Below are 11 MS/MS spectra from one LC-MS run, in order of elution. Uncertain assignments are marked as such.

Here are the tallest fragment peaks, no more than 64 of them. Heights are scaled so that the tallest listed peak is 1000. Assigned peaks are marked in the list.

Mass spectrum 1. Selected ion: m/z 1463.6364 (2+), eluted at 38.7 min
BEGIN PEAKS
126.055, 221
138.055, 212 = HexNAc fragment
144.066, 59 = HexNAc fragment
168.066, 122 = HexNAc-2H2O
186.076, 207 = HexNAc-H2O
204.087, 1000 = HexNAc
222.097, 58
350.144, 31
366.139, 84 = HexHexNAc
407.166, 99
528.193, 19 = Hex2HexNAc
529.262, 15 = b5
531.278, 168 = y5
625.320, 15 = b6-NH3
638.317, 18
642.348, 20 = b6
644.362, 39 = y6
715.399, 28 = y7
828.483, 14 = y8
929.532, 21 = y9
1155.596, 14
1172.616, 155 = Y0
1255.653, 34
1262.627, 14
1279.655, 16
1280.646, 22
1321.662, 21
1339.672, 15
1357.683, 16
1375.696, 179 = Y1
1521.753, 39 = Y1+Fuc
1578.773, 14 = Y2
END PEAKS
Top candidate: NETLALPAESK plus an N-glycan near 1753 Da; its composition is open, taking the precursor as the M+1 isotope peak
Chance of being right: 0.90
Not ruled out: -

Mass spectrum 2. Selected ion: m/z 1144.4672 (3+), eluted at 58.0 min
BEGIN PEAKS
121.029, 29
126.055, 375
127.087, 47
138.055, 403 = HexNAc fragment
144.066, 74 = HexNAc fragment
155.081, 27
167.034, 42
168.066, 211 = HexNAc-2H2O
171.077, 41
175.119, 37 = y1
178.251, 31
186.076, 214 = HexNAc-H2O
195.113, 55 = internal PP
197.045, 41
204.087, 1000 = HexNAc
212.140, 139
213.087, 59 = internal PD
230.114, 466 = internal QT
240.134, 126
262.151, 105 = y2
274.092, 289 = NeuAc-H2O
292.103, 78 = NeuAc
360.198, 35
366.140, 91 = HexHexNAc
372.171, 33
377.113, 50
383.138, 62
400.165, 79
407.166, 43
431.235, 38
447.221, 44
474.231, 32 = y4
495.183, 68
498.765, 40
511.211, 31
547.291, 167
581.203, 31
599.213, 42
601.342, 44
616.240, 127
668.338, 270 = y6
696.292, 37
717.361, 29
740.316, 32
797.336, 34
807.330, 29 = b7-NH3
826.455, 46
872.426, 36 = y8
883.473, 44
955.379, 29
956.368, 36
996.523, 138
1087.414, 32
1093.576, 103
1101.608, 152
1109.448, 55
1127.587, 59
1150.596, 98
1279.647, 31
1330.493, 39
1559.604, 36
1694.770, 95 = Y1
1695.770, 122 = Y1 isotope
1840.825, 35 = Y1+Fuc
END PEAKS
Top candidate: FEN[Glycan:HexNAc5Hex3Fuc1NeuAc1]QTGFPPPDSR picked at isotope +1
Chance of being right: 0.90
Not ruled out: -
PTMs: an N-glycan of composition HexNAc5Hex3Fuc1NeuAc1 on N3 | Calculated monoisotopic mass: 3429.3877 Da | Protein's organism: Homo sapiens

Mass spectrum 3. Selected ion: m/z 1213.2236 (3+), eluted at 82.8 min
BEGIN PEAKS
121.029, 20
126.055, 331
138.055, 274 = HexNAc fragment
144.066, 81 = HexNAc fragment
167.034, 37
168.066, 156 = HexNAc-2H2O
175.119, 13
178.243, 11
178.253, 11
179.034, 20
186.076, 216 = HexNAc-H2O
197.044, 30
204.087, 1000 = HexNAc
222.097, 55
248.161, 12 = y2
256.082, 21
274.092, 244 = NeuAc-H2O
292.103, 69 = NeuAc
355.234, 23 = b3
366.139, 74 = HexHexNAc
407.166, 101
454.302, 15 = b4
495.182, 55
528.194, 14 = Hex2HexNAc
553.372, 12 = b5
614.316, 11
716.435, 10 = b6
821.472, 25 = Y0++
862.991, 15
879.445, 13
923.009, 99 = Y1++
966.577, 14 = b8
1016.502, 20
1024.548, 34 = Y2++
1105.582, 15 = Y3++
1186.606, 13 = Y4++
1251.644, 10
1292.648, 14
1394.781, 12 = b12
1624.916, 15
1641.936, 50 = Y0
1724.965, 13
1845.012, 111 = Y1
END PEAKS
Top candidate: LLQVVYLHSNN[Glycan:HexNAc6Hex3NeuAc1]ITK
Chance of being right: 0.90
Not ruled out: -
PTMs: an N-glycan of composition HexNAc6Hex3NeuAc1 on N11 | Calculated monoisotopic mass: 3636.6551 Da | Protein's organism: Homo sapiens

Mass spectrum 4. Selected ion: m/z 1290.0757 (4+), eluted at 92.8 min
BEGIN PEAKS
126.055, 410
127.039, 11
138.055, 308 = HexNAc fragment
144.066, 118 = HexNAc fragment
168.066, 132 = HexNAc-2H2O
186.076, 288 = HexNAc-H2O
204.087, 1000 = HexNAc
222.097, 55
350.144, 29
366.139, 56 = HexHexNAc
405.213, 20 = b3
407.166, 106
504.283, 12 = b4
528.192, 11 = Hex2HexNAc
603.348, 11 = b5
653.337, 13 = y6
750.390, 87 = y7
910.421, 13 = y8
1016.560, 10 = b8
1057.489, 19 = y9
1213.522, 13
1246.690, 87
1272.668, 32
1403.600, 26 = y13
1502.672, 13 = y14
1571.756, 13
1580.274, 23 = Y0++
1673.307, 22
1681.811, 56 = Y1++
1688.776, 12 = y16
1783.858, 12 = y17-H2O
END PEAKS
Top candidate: YIQVVYLHNNNISVVGSSDFC[Carbamidomethyl]PPGHNTK carrying about 1997 Da of N-glycan of unsettled composition, taking the precursor as the M+1 isotope peak
Chance of being right: 0.90
Not ruled out: -

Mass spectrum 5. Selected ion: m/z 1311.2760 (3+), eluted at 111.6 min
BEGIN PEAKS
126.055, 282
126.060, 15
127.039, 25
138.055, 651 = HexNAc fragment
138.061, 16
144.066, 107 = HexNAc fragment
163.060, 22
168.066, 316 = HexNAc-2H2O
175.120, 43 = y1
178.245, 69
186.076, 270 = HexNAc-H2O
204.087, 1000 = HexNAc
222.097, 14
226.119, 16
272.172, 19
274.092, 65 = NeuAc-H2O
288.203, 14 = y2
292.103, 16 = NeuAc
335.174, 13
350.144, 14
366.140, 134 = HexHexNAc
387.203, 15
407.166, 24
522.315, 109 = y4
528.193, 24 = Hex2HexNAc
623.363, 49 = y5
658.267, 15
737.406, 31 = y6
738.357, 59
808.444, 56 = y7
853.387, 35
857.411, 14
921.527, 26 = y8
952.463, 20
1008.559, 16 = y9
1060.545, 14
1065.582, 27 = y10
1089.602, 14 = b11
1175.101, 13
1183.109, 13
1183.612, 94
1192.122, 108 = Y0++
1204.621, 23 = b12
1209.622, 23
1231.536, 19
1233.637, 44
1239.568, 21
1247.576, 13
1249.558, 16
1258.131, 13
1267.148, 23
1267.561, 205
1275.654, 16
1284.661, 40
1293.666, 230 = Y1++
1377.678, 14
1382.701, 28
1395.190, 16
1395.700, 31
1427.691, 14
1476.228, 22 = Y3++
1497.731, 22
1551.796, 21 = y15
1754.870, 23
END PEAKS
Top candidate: LGLSFNSISAVDNGSLANTPHLR with an N-glycan of about 1549 Da, composition not settled
Chance of being right: 0.90
Not ruled out: -

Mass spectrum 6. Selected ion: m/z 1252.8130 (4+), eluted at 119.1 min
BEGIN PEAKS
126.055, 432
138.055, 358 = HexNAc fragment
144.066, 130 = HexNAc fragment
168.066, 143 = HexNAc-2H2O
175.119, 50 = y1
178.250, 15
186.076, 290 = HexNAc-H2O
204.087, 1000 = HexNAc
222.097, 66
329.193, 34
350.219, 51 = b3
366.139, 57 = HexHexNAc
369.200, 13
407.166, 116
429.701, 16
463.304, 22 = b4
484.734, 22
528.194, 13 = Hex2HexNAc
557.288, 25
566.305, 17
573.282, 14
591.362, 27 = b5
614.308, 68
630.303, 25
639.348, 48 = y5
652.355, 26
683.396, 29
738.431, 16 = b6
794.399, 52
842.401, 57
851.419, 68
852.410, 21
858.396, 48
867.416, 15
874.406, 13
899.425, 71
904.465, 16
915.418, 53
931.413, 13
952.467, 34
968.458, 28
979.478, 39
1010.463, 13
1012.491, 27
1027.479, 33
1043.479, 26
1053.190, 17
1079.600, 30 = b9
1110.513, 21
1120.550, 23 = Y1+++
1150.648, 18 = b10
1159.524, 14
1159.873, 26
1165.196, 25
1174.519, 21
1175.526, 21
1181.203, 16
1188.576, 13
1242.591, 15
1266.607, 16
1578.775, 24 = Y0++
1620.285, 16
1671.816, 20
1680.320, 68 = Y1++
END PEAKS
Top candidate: VIHLQFNNIASITDDTFC[Carbamidomethyl]KANDTSYIR carrying about 1851 Da of N-glycan of unsettled composition, taking the precursor as the M+1 isotope peak
Chance of being right: 0.90
Not ruled out: -

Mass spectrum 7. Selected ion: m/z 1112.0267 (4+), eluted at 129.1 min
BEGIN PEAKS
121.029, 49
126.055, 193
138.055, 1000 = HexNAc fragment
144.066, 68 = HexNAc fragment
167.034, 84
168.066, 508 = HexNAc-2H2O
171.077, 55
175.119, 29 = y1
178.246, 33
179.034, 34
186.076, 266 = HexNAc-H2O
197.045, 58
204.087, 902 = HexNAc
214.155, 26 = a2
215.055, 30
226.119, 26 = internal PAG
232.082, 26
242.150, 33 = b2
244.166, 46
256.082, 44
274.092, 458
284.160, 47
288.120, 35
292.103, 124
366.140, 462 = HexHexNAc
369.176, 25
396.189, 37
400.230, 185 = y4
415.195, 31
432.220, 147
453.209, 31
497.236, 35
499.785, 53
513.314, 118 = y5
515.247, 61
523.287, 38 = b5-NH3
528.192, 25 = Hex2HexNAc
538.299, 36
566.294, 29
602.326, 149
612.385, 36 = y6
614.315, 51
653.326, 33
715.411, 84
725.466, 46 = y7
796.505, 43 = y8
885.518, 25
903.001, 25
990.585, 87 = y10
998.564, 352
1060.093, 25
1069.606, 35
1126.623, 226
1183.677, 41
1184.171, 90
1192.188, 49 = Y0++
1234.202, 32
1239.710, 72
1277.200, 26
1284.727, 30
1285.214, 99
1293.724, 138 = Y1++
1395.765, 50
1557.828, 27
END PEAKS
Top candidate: QLINALQINNTAVGHALVLPAGR, glycosylated (about 2061 Da of glycan, composition uncertain), taking the precursor as the M+1 isotope peak
Chance of being right: 0.90
Not ruled out: -

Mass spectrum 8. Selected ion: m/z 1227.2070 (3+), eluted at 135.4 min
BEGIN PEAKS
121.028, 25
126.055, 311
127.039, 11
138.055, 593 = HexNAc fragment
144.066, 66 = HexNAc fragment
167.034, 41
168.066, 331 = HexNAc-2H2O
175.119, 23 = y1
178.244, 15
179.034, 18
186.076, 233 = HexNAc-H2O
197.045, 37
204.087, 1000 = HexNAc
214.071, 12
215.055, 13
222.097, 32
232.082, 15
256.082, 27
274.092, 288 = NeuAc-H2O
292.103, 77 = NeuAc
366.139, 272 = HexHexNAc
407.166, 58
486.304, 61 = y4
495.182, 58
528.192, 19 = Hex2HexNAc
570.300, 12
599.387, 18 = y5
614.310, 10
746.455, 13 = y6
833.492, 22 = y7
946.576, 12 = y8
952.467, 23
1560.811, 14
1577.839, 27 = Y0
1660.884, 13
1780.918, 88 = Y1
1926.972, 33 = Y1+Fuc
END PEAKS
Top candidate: MIEN[Glycan:HexNAc5Hex4Fuc1NeuAc1]GSLSFLPTLR picked at isotope +1
Chance of being right: 0.90
Not ruled out: -
PTMs: an N-glycan of composition HexNAc5Hex4Fuc1NeuAc1 on N4 | Calculated monoisotopic mass: 3677.5898 Da | Protein's organism: Homo sapiens

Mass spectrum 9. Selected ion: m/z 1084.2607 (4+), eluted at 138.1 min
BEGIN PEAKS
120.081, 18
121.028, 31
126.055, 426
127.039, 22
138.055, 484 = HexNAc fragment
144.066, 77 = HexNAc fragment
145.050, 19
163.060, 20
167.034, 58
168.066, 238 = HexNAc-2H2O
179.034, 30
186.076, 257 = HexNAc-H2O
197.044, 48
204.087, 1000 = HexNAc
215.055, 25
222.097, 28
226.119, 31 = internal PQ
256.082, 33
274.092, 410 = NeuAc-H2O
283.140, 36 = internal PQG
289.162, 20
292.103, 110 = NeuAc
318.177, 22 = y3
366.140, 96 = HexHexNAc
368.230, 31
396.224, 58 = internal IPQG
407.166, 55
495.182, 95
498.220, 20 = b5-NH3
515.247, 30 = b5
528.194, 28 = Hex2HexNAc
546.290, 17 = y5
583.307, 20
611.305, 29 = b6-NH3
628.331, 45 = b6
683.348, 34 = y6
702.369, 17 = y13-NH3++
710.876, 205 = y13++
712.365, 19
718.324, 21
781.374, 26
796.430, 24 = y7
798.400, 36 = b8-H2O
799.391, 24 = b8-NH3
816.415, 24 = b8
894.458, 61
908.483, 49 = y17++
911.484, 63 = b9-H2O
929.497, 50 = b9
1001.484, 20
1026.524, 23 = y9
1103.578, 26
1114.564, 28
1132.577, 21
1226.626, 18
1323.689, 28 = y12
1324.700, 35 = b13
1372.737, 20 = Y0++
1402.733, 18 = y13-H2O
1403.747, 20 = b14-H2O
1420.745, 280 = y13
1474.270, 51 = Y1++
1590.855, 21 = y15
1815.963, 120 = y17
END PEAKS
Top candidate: IADTN[Glycan:HexNAc4Hex3NeuAc1]ITSIPQGLPPSLTELHLDGNK
Chance of being right: 0.90
Not ruled out: -
PTMs: an N-glycan of composition HexNAc4Hex3NeuAc1 on N5 | Calculated monoisotopic mass: 4333.0106 Da | Protein's organism: Homo sapiens

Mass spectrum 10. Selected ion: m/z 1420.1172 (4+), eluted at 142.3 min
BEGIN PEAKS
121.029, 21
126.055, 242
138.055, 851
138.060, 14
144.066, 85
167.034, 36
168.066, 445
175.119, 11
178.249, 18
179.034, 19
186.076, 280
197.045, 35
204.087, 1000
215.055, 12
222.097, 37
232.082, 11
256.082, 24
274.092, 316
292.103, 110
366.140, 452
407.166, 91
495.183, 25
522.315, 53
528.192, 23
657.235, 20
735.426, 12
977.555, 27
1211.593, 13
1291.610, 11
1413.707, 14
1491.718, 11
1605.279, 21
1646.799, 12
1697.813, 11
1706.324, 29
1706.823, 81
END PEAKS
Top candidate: not identified

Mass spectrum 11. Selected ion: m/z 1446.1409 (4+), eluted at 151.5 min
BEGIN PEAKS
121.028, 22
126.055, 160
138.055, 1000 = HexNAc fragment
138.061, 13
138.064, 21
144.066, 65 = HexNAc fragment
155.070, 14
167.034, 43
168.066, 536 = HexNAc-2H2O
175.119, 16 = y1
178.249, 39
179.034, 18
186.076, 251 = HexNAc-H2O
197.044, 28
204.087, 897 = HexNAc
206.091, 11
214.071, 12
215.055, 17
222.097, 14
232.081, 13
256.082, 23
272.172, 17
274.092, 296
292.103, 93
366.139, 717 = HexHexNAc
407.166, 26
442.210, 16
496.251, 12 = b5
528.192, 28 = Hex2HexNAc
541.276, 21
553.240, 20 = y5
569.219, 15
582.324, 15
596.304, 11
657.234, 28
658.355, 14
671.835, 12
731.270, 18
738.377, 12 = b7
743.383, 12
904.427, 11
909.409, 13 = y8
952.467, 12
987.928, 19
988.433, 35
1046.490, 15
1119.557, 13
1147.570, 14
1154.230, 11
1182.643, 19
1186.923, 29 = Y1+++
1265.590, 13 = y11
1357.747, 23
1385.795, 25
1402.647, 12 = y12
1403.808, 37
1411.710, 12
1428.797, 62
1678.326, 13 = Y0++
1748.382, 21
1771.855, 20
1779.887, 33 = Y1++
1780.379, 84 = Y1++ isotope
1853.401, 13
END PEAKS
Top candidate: VPNNALEGLENLTALYLQHNEIQEVGSSM[Oxidation]R with an N-glycan of about 2426 Da, composition not settled
Chance of being right: 0.90
Not ruled out: -

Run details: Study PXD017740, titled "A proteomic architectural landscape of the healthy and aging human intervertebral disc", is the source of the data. Taxonomy: Homo sapiens. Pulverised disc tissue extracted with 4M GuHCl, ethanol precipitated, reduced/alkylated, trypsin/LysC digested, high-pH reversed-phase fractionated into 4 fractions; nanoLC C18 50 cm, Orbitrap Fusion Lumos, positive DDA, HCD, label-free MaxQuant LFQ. The sample: material: intervertebral disc; extract: 4M guanidine hydrochloride extract, tryptic peptides; fraction: high pH reversed-phase fraction 2. Proteins were subjected to digestion with trypsin. Run on Orbitrap Fusion Lumos, fragmented with HCD.